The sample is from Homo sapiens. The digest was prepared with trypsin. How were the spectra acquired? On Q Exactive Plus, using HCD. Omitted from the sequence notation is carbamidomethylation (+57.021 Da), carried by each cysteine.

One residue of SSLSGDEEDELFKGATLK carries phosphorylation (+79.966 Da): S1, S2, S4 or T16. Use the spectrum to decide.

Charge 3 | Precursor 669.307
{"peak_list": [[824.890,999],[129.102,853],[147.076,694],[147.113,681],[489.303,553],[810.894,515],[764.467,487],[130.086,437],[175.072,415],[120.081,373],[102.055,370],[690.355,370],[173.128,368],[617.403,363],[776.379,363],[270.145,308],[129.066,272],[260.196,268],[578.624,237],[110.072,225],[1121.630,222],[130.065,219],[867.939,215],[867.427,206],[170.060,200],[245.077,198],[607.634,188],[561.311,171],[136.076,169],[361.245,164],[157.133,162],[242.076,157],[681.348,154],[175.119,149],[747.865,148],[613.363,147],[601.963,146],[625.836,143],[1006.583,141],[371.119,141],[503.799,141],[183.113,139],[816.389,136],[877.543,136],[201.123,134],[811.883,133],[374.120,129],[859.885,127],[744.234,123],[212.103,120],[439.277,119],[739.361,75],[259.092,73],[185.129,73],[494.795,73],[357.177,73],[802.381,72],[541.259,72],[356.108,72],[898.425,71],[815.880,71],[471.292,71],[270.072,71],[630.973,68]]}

The modification must be on S4, not on S2, to fit b2+ at 175.072 and y15++ at 859.885. Ion evidence (b2+ at 175.072 and y15++ at 859.885) fits S4, not S1. Judged by y5+ at 489.303, y12++ at 690.355 and y7+ at 764.467, the fit is to S4 and not to T16. site: S4 | peptide: SSLS(+79.97)GDEEDELFKGATLK.

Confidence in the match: 0.99
Annotated peaks:
m/z 102.06: imm E
m/z 120.08: imm F
m/z 129.07: int(GA)
m/z 129.10: y1-H2O+
m/z 130.09: y1-NH3+
m/z 147.08: a2+
m/z 147.11: y1+
m/z 173.13: int(SL-CO)
m/z 175.07: b2+
m/z 183.11: int(SL-H2O)
m/z 201.12: int(SL)
m/z 245.08: int(DE)
m/z 259.09: int(EE)
m/z 260.20: y2+
m/z 270.15: b3-H2O+
m/z 356.11: int(DEE-H2O)
m/z 357.18: b4-H3PO4+
m/z 361.25: y3+
m/z 374.12: int(DEE)
m/z 439.28: y8++
m/z 471.29: y5-H2O+
m/z 489.30: y5+
m/z 494.80: y9-H2O++
m/z 503.80: y9++
m/z 561.31: y10++
m/z 617.40: y6+
m/z 625.84: y11++
m/z 681.35: y12-H2O++
m/z 690.36: y12++
m/z 739.36: y13-NH3++
m/z 747.87: y13++
m/z 764.47: y7+
m/z 776.38: y14++
m/z 810.89: y15-H3PO4++
m/z 859.89: y15++
m/z 867.43: y16-H3PO4++
m/z 877.54: y8+
m/z 1006.58: y9+
m/z 1121.63: y10+